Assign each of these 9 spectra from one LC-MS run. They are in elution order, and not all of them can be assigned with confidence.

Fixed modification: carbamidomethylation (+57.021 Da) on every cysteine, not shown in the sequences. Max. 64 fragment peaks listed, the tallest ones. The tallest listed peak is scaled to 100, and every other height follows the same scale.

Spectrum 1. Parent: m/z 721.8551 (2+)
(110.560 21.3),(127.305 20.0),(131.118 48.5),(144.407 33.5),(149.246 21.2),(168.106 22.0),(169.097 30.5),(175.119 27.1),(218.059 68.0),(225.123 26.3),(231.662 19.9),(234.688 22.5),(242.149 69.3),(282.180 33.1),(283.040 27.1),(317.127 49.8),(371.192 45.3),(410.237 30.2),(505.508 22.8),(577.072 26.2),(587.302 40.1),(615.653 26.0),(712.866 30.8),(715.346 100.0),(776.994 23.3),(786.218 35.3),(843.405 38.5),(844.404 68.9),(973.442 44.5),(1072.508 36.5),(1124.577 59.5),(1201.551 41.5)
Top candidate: LQEVEAADQHFR
Confidence: 99%
Peak identities: 175.119 -> y1, 225.123 -> b2-NH3, 242.149 -> b2, 371.192 -> b3, 587.302 -> y4, 844.404 -> y7, 973.442 -> y8, 1072.508 -> y9, 1201.551 -> y10

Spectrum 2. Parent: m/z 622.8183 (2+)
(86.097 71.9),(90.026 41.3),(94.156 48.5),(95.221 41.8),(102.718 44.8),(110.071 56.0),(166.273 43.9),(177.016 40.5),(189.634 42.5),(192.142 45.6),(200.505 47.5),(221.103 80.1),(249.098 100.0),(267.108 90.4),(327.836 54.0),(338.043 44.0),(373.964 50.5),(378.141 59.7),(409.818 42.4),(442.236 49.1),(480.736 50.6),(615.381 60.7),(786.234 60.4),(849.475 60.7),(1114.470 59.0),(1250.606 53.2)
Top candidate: EHEAYVEVLR
Confidence: 90%
Peak identities: 86.097 -> imm. L/I, 110.071 -> imm. H, 249.098 -> b2-H2O, 267.108 -> b2, 378.141 -> b3-H2O, 615.381 -> y5, 849.475 -> y7

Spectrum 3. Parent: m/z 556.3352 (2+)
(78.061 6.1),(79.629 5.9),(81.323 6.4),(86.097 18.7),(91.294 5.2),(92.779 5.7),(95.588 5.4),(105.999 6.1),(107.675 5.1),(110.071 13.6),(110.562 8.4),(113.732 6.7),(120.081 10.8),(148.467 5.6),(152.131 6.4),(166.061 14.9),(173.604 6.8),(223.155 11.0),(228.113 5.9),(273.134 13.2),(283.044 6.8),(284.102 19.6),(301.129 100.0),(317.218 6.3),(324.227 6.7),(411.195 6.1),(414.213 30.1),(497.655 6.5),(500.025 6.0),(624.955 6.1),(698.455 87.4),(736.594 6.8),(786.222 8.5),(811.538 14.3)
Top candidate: YHIPLLLSR
Confidence: 90%
Peak identities: 86.097 -> imm. L/I, 110.071 -> imm. H, 273.134 -> a2, 301.129 -> b2, 324.227 -> int. IPL, 414.213 -> b3, 698.455 -> y6, 811.538 -> y7

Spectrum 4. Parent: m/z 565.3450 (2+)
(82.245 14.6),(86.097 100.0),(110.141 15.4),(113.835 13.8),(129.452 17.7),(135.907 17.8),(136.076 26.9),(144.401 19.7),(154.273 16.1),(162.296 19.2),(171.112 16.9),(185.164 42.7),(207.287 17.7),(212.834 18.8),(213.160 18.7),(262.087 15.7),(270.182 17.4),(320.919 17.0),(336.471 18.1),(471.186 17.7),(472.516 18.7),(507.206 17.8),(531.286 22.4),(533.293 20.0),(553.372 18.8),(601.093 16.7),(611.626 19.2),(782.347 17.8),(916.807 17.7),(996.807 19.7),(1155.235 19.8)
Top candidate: VIGTLLGTIDK
Confidence: 90%
Peak identities: 86.097 -> imm. L/I, 185.164 -> a2, 213.160 -> b2, 270.182 -> b3, 533.293 -> y5

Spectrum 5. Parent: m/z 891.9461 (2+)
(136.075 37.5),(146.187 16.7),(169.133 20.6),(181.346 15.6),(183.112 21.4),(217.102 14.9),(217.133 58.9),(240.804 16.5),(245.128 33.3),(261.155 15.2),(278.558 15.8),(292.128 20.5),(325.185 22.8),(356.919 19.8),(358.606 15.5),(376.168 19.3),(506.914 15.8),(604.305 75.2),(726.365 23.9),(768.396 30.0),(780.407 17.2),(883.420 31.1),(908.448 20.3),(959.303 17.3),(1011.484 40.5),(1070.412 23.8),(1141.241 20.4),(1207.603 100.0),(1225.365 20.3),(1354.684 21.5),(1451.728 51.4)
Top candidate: VTMPFPVQDEHVLDR
Confidence: 90%
Peak identities: 183.112 -> b2-H2O, 217.133 -> int. PF-CO, 245.128 -> int. PF, 325.185 -> int. PVQ, 376.168 -> int. MPF, 604.305 -> y10 2+, 726.365 -> y12 2+, 768.396 -> y6, 883.420 -> y7, 1011.484 -> y8, 1207.603 -> y10, 1354.684 -> y11, 1451.728 -> y12

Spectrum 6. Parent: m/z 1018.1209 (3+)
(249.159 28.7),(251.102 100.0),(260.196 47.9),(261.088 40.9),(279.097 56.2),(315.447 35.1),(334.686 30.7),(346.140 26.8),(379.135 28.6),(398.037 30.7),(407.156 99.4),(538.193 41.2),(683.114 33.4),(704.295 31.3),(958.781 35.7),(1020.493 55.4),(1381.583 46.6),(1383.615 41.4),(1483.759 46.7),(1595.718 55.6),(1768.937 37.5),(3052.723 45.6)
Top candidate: DYQMVDINDSYLTLMDDSGDTREDLK
Confidence: 90%
Peak identities: 251.102 -> a2, 260.196 -> y2, 261.088 -> b2-H2O, 279.097 -> b2, 346.140 -> int. MVD, 407.156 -> b3, 538.193 -> b4, 1020.493 -> y9, 1381.583 -> y12, 1595.718 -> y14

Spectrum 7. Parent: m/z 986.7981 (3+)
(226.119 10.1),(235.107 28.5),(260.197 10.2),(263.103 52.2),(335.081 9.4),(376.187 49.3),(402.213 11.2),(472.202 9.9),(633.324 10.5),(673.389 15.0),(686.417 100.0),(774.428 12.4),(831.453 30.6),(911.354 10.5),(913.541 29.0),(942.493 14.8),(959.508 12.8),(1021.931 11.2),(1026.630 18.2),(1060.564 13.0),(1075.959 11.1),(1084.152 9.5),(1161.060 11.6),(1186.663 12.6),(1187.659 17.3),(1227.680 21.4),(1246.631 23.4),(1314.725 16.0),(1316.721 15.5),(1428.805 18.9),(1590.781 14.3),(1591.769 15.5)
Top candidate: DFIVPSGTECYVTGWGETQGTGGEGILK
Confidence: 90%
Peak identities: 235.107 -> a2, 260.197 -> y2, 263.103 -> b2, 376.187 -> b3, 472.202 -> int. PSGTE, 673.389 -> y7, 774.428 -> y8, 831.453 -> y9, 942.493 -> y10-NH3, 959.508 -> y10, 1060.564 -> y11, 1246.631 -> y13, 1590.781 -> y16

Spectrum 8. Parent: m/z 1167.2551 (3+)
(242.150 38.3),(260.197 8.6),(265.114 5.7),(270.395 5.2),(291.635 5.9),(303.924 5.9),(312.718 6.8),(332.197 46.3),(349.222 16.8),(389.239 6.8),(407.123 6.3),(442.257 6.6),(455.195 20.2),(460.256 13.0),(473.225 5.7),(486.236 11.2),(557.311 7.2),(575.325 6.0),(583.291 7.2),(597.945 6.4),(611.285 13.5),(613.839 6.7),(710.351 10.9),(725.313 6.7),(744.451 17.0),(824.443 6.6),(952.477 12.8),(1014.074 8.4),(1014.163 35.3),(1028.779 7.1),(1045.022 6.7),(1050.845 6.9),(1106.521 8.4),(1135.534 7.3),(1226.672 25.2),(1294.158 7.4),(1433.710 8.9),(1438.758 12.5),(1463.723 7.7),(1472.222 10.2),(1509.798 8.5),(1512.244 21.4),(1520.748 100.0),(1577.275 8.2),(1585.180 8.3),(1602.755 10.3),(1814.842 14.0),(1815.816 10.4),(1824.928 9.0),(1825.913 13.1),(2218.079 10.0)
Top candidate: AFLQPPMEGVVLETYGSGNAPDNRPDLLEELK
Confidence: 90%
Peak identities: 242.150 -> int. LQ, 260.197 -> y2, 332.197 -> b3, 389.239 -> y3, 455.195 -> int. PPME, 460.256 -> b4, 557.311 -> b5, 611.285 -> int. PPMEGV, 613.839 -> y10 2+, 744.451 -> y6, 1045.022 -> y19 2+, 1226.672 -> y10, 1438.758 -> y12, 1463.723 -> y27-NH3 2+, 1472.222 -> y27 2+, 1509.798 -> y13, 1512.244 -> y28-NH3 2+, 1520.748 -> y28 2+, 1824.928 -> y17, 2218.079 -> y20

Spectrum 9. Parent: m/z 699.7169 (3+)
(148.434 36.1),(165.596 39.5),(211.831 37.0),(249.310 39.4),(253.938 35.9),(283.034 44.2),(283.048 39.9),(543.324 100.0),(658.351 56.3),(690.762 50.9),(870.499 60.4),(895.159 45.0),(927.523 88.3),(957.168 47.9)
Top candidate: VCLLQDSLLQGLVDSPALR
Confidence: 60%
Close rivals: something unlisted (40%)
Peak identities: 543.324 -> y5, 658.351 -> y6, 870.499 -> y8, 927.523 -> y9

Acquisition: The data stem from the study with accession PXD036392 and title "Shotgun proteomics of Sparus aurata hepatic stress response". Organism: Sparus aurata. Recorded for this sample: material: liver; trial: hypoxia; time: 48 h. Digestion enzyme: trypsin. Instrument = Q Exactive.